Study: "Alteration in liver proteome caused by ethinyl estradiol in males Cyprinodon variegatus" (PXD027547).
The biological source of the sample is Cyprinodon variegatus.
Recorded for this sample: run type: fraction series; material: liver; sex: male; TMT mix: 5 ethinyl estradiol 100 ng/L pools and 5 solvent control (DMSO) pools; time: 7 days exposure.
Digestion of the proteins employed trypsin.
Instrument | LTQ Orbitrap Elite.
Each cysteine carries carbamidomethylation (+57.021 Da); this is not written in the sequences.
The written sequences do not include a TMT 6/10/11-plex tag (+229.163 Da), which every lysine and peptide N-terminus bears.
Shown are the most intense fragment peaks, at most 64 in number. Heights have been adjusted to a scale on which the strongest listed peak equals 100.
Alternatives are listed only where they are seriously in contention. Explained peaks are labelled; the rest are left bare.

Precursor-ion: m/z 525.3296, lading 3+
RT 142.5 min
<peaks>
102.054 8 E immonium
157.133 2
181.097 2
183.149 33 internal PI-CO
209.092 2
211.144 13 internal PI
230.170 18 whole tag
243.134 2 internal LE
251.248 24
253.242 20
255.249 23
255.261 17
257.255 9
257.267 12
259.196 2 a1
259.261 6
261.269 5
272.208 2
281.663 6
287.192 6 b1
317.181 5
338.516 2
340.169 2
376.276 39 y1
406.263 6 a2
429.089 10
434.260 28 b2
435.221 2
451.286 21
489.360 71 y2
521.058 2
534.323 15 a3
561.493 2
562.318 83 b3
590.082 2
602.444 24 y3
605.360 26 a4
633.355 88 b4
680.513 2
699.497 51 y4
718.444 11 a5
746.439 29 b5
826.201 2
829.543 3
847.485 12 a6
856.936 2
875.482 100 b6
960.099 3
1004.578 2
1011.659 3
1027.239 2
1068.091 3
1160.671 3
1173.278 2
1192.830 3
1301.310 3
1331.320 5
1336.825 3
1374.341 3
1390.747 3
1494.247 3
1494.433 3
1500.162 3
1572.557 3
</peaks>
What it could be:
- GFQALEPILK: 0.99
PTMs: only the fixed ones | Precursor mass error: +1.6 ppm | Matched intensity: 74% | Bonds covered: 9 of 9 | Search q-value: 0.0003 | Source protein: Maleylacetoacetate isomerase (A0A3Q2EJS9) | Observed mass: 1572.967 Da